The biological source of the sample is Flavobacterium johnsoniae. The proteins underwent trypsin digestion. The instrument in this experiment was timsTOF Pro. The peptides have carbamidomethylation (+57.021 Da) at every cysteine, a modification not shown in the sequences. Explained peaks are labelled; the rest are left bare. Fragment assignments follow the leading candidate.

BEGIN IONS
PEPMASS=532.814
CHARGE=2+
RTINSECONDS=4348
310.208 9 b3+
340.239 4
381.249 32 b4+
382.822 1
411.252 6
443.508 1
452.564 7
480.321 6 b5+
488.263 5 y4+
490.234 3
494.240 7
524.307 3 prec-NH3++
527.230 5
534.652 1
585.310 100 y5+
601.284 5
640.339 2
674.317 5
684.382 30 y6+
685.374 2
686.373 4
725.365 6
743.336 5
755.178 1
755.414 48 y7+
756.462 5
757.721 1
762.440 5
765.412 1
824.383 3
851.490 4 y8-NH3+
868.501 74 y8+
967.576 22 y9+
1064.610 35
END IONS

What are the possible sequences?
- PVLAVPQNAR - very strong, 99%

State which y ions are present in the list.
y4, y5, y6, y7, y8 and y9.

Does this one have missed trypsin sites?
Zero.

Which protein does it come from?
UspA domain protein (Fjoh_3232, A5FEX1), residues 136 to 145.

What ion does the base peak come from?
It is y5+ at m/z 585.310: the last 5 residues (PQNAR), charge 1+.